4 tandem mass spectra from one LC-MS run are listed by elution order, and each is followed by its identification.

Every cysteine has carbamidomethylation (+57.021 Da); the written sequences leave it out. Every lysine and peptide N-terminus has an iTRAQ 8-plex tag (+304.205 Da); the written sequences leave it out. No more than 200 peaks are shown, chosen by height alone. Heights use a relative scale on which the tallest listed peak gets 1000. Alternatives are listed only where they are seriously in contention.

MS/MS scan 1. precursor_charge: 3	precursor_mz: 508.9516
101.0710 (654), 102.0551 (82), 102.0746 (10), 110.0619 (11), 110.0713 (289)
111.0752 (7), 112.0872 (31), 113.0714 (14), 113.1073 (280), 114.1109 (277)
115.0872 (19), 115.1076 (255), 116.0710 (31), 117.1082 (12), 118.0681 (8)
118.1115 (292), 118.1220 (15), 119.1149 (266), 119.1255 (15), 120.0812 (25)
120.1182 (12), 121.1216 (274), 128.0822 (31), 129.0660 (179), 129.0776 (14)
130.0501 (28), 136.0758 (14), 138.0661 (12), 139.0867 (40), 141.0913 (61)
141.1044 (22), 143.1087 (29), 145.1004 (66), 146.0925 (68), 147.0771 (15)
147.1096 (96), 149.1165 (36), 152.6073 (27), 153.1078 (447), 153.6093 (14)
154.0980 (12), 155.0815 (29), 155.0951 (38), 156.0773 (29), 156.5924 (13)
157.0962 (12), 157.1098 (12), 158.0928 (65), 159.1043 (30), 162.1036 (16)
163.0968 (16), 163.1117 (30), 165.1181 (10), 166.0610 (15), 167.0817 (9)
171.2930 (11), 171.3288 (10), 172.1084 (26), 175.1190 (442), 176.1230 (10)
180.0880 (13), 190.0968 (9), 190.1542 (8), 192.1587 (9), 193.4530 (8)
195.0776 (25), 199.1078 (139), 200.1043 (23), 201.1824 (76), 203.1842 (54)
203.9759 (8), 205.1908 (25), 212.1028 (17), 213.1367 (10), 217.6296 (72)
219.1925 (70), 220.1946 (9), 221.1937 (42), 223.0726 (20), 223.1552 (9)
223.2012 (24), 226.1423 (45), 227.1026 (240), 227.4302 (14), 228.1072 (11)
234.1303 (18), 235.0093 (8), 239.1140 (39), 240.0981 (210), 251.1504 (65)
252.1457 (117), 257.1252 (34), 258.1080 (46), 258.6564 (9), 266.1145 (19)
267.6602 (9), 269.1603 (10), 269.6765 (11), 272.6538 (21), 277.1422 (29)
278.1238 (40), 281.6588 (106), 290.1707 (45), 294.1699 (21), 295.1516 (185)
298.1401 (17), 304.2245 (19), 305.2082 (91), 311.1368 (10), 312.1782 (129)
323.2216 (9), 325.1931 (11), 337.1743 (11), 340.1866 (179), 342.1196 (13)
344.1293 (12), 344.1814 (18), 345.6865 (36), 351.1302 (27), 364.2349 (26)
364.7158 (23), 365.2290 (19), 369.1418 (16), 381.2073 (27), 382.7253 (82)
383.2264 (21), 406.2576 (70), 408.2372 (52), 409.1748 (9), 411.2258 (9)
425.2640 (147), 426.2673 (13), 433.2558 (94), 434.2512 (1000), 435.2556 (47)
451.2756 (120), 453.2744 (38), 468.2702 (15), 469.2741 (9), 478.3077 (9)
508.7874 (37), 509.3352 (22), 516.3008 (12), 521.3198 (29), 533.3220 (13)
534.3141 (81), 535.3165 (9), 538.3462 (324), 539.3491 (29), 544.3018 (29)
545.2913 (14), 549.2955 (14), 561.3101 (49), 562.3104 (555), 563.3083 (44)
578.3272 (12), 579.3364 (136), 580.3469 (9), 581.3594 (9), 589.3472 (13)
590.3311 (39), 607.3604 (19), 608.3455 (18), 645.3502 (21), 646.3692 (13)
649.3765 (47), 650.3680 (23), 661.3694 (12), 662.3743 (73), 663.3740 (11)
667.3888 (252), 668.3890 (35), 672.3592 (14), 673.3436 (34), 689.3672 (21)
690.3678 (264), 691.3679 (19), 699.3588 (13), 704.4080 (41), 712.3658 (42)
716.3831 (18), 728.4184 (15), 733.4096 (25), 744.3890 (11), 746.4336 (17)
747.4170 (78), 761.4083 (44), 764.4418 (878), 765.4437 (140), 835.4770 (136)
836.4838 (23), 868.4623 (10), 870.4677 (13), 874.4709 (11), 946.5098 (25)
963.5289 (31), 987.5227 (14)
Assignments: 175.1190 (y1 +R) | 312.1782 (y2 +H) | 156.5924 (y2²⁺) | 425.2640 (y3 +L) | 213.1367 (y3²⁺) | 538.3462 (y4 +L) | 269.6765 (y4²⁺) | 667.3888 (y5 +E) | 764.4418 (y6 +P) | 382.7253 (y6²⁺) | 835.4770 (y7 +A) | 963.5289 (y8 +Q) | 434.2512 (b1 +E) | 562.3104 (b2 +Q) | 690.3678 (b3 +Q) | 761.4083 (b4 +A) | 157.1098 (y1-H2O) | 158.0928 (y1-NH3) | 294.1699 (y2-H2O) | 295.1516 (y2-NH3) | 408.2372 (y3-NH3) | 521.3198 (y4-NH3) | 649.3765 (y5-H2O) | 650.3680 (y5-NH3) | 325.1931 (y5-H2O²⁺) | 746.4336 (y6-H2O) | 747.4170 (y6-NH3) | 946.5098 (y8-NH3) | 544.3018 (b2-H2O) | 545.2913 (b2-NH3) | 672.3592 (b3-H2O) | 673.3436 (b3-NH3) | 744.3890 (b4-NH3) | 406.2576 (a1) | 534.3141 (a2) | 662.3743 (a3) | 733.4096 (a4) | 172.1084 (internal-QA-CO) | 199.1078 (internal-PE-CO) | 200.1043 (internal-QA) | 223.1552 (internal-LH-CO) | 227.1026 (internal-PE) | 251.1504 (internal-LH) | 257.1252 (internal-QQ) | 298.1401 (internal-APE) | 340.1866 (internal-PEL) | 364.2349 (internal-LLH) | 411.2258 (internal-APEL) | 453.2744 (internal-PELL) | 590.3311 (internal-PELLH) | 101.0710 (immonium Q) | 102.0551 (immonium E) | 110.0713 (immonium H) | 112.0872 (immonium R-NH3) | 113.1073 (reporter ion) | 114.1109 (reporter ion) | 115.1076 (reporter ion) | 117.1082 (reporter ion) | 118.1115 (reporter ion) | 118.1220 (reporter ion) | 119.1149 (reporter ion) | 120.1182 (reporter ion) | 121.1216 (reporter ion) | 102.0746 (immonium Q+i) | 111.0752 (immonium H+i) | 176.1230 (y1+i) | 228.1072 (internal-PE+i) | 383.2264 (y6²⁺+i) | 426.2673 (y3+i) | 435.2556 (b1+i) | 535.3165 (a2+i) | 539.3491 (y4+i) | 563.3083 (b2+i) | 663.3740 (a3+i) | 668.3890 (y5+i) | 691.3679 (b3+i) | 765.4437 (y6+i) | 836.4838 (y7+i)
Shortlist: {"EQQAPELLHR": 0.99}

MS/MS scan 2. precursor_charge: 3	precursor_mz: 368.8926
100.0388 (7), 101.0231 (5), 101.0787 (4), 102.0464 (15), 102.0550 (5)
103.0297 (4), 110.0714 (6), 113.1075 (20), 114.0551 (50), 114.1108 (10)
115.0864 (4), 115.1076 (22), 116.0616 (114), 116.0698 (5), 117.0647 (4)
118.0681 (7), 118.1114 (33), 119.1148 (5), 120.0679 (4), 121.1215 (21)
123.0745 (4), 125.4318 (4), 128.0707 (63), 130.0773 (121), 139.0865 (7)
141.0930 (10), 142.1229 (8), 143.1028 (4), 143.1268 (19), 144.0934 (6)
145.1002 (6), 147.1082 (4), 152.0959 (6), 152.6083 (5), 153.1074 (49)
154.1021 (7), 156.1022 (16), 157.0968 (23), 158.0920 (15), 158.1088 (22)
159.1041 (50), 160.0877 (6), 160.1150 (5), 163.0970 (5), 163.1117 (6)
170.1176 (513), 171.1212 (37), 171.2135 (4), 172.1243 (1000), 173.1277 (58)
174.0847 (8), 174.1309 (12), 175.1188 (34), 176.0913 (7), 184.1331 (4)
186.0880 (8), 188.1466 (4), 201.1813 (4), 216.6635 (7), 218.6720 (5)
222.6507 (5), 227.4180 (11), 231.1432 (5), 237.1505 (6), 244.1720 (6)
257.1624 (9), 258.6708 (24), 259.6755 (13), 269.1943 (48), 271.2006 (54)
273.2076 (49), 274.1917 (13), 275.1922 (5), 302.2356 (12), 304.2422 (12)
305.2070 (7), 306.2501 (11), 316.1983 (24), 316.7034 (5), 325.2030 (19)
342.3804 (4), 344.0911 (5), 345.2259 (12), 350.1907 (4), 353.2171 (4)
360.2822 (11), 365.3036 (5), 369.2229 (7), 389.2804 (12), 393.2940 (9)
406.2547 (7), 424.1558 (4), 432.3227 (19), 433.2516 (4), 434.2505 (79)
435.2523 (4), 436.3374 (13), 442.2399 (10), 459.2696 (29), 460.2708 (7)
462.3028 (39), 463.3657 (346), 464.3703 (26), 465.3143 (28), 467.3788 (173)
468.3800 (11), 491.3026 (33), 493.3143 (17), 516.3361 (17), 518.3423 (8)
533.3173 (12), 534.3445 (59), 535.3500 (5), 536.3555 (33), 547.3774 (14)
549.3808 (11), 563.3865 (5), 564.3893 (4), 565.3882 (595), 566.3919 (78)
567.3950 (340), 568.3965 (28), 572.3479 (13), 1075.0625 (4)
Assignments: 175.1188 (y1 +R) | 274.1917 (y2 +V) | 345.2259 (y3 +A) | 459.2696 (y4 +N) | 572.3479 (y5 +I) | 434.2505 (b1 +E) | 533.3173 (b2 +V) | 158.0920 (y1-NH3) | 257.1624 (y2-NH3) | 442.2399 (y4-NH3) | 406.2547 (a1) | 102.0550 (immonium E) | 113.1075 (reporter ion) | 114.1108 (reporter ion) | 115.1076 (reporter ion) | 118.1114 (reporter ion) | 119.1148 (reporter ion) | 121.1215 (reporter ion) | 275.1922 (y2+i) | 435.2523 (b1+i) | 460.2708 (y4+i)
Shortlist: {"EVINAVR": 0.90}

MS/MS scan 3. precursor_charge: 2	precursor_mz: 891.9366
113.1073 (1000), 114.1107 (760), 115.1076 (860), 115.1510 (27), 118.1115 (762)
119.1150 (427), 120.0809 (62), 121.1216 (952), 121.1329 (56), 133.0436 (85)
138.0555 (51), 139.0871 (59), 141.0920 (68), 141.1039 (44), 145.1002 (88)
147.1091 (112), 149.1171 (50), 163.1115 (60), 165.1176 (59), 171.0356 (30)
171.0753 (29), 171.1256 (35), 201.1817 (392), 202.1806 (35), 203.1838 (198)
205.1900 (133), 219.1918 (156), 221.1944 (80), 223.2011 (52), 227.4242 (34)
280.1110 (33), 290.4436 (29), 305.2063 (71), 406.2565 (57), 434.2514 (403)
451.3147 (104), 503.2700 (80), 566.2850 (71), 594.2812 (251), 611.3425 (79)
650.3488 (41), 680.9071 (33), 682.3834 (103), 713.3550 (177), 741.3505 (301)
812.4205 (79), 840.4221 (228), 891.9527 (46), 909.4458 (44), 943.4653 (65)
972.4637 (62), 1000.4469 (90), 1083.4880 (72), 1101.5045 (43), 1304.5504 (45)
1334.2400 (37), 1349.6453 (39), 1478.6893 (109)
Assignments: 451.3147 (y1 +K) | 611.3425 (y2 +C) | 682.3834 (y3 +A) | 943.4653 (y5 +CT) | 1349.6453 (y8 +CFV) | 434.2514 (b1 +E) | 594.2812 (b2 +C) | 741.3505 (b3 +F) | 840.4221 (b4 +V) | 1000.4469 (b5 +C) | 1101.5045 (b6 +T) | 1083.4880 (b6-H2O) | 406.2565 (a1) | 566.2850 (a2) | 713.3550 (a3) | 812.4205 (a4) | 133.0436 (immonium C(cam)) | 113.1073 (reporter ion) | 114.1107 (reporter ion) | 115.1076 (reporter ion) | 118.1115 (reporter ion) | 119.1150 (reporter ion) | 121.1216 (reporter ion)
Shortlist: {"ECFVCTACK": 0.99}

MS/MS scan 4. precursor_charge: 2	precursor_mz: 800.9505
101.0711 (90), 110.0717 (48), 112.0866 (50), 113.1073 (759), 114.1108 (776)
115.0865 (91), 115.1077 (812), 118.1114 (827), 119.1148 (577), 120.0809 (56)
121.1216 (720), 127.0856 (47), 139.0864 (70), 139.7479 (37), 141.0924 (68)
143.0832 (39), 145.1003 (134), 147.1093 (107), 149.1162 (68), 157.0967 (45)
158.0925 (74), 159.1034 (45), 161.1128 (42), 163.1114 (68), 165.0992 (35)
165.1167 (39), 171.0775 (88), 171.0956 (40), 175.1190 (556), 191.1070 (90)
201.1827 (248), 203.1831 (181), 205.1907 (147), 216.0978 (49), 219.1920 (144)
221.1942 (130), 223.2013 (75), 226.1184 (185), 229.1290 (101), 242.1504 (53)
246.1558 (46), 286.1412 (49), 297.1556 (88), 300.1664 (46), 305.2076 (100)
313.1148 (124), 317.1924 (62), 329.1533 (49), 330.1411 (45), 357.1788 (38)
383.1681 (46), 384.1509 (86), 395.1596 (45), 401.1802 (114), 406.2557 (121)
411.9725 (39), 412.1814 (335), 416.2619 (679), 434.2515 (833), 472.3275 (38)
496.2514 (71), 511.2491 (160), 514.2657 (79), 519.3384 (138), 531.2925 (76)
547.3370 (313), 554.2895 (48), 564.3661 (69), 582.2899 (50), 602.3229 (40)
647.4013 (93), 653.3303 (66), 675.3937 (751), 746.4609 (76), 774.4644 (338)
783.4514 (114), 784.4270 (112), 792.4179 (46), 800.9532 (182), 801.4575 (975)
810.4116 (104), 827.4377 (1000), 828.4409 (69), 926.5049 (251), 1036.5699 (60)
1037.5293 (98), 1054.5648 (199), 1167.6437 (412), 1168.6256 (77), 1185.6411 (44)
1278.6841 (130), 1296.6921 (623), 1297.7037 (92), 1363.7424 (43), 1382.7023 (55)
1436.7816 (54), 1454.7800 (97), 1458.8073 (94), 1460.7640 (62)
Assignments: 175.1190 (y1 +R) | 246.1558 (y2 +A) | 317.1924 (y3 +A) | 416.2619 (y4 +V) | 531.2925 (y5 +D) | 602.3229 (y6 +A) | 827.4377 (y8 +PQ) | 926.5049 (y9 +V) | 1054.5648 (y10 +Q) | 1167.6437 (y11 +L) | 434.2515 (b1 +E) | 547.3370 (b2 +L) | 675.3937 (b3 +Q) | 774.4644 (b4 +V) | 1185.6411 (b8) | 158.0925 (y1-NH3) | 229.1290 (y2-NH3) | 300.1664 (y3-NH3) | 514.2657 (y5-NH3) | 357.1788 (y7-NH3²⁺) | 810.4116 (y8-NH3) | 1037.5293 (y10-NH3) | 1168.6256 (b8-NH3) | 406.2557 (a1) | 519.3384 (a2) | 647.4013 (a3) | 800.9532 (prec²⁺) | 226.1184 (internal-PQ) | 242.1504 (internal-LQ) | 286.1412 (internal-ADV) | 297.1556 (internal-PQA) | 412.1814 (internal-PQAD) | 511.2491 (internal-PQADV) | 582.2899 (internal-PQADVA) | 101.0711 (immonium Q) | 112.0866 (immonium R-NH3) | 113.1073 (reporter ion) | 114.1108 (reporter ion) | 115.1077 (reporter ion) | 118.1114 (reporter ion) | 119.1148 (reporter ion) | 121.1216 (reporter ion) | 828.4409 (y8+i)
Shortlist: {"ELQVPQADVAAR": 0.99}

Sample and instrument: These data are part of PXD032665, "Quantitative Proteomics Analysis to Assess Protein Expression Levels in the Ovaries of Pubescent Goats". The sample under study is from Capra hircus. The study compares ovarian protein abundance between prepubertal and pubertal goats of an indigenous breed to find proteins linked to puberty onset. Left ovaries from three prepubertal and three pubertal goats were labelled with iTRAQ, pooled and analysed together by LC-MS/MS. Conditions of this sample: strain: Anhui white goat; material: ovary; itraq mix: prepubertal and pubertal ovaries. Enzymatic digestion was performed using trypsin. Spectra from Q Exactive HF.